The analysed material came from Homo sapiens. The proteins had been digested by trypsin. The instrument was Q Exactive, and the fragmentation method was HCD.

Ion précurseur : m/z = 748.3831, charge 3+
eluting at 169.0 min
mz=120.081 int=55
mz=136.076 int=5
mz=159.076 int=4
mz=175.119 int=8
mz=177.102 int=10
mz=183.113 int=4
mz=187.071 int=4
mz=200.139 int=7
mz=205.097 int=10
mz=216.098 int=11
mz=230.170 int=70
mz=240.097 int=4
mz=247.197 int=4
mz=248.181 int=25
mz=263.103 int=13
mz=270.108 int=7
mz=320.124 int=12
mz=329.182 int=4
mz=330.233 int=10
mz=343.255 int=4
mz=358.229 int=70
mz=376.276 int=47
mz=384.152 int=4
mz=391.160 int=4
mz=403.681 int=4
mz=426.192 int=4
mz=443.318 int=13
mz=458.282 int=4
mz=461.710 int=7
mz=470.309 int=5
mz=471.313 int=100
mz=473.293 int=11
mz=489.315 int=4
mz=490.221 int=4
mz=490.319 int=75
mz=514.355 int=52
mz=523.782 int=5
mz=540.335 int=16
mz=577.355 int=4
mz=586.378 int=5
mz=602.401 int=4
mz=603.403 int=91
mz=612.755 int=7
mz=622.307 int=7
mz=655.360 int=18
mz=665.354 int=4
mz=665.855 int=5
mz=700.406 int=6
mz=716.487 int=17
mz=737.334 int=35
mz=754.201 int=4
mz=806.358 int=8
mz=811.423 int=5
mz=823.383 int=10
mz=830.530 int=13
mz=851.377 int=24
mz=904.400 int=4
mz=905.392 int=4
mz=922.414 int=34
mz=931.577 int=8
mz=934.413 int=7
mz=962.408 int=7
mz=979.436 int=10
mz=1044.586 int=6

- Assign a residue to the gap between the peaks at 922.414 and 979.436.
  gap=57.022; residue=glycine (G); residue mass=57.021

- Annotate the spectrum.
  F immonium: 120.081
internal DA-CO: 159.076
internal GF-CO: 177.102
internal DA: 187.071
internal GF: 205.097
internal TN: 216.098
intact tag: 230.170
internal FD: 263.103
internal GFD: 320.124
internal TNI: 329.182
a_1: 330.233
b_1: 358.229
y_1: 376.276
internal AGFD: 391.160
a_2: 443.318
b_2: 471.313
y_2-NH3: 473.293
y_2: 490.319
y_3-NH3: 586.378
y_3: 603.403
b_3: 622.307
y_4: 716.487
b_4: 737.334
y_13++: 811.423
a_5: 823.383
y_5: 830.530
b_5: 851.377
b_6-H2O: 904.400
b_6-NH3: 905.392
b_6: 922.414
y_6: 931.577
b_7-NH3: 962.408
b_7: 979.436

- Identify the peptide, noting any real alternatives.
  (tmt)-QLC(triox)DNAGFDATNILNK(tmt) [90%]